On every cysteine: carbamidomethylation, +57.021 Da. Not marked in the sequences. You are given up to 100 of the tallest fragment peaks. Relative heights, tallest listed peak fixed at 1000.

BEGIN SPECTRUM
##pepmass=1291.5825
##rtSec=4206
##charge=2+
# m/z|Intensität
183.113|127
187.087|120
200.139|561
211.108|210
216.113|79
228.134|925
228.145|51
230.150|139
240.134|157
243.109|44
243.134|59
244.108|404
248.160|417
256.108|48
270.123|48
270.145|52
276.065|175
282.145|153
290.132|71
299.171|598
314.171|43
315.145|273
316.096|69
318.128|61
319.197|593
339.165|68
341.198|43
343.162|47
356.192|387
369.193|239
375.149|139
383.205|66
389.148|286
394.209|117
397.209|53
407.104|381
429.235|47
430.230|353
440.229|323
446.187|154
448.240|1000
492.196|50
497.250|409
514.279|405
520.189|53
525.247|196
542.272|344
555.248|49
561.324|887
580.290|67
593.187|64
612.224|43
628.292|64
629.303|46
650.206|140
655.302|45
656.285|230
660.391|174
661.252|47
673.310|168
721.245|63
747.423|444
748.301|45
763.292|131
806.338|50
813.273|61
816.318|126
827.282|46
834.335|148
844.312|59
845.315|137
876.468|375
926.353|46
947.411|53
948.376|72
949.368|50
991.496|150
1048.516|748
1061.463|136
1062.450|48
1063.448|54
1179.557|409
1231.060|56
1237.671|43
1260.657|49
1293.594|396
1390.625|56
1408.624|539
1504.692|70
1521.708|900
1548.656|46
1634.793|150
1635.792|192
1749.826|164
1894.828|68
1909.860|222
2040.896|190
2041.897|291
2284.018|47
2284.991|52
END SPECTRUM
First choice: NLAGWMCDILDNMGDESVIEATK, probability 99%
Theoretical neutral mass: 2581.1499 Da; Precursor error: +0.2 ppm; Intensity explained: 81%; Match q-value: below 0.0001; Order taken from the database: N1-L2, T22-K23
Matched peaks: a2 at 200.139; b2-NH3 at 211.108; int. GW-CO at 216.113; b2 at 228.134; y2-H2O at 230.150; int. IE at 243.134; int. GW at 244.108; y2 at 248.160; int. CD at 276.065; b3-NH3 at 282.145; int. WM-CO at 290.132; b3 at 299.171; int. IEA at 314.171; int. AGW at 315.145; int. WM at 318.128; y3 at 319.197; b4-NH3 at 339.165; int. LDN at 343.162; b4 at 356.192; int. GWM at 375.149; int. CDI at 389.148; int. MCD at 407.104; int. ESVI at 429.235; y4-H2O at 430.230; int. AGWM at 446.187; y4 at 448.240; a5 at 514.279; int. MCDI at 520.189; b5-NH3 at 525.247; b5 at 542.272; y5 at 561.324; int. WMCD at 593.187; b6-H2O at 655.302; b6-NH3 at 656.285; y6 at 660.391; b6 at 673.310; y7 at 747.423; b7-NH3 at 816.318; y8 at 876.468; b8 at 948.376; y9 at 991.496; y10 at 1048.516; b9 at 1061.463; y11 at 1179.557; y12 at 1293.594; y13-H2O at 1390.625; y13 at 1408.624; y14-NH3 at 1504.692; y14 at 1521.708; y15 at 1634.793; y15 isotope at 1635.792; y16 at 1749.826; y17 at 1909.860; y18 at 2040.896; y18 isotope at 2041.897

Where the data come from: Species of origin: Aliivibrio salmonicida LFI1238. Recorded for this sample: strain: LFI1238; medium: minimal medium with 1% beta-chitin as sole carbon source; time: mid-exponential phase. The peptides result from digestion with trypsin. Recorded with HCD fragmentation (instrument: Q Exactive).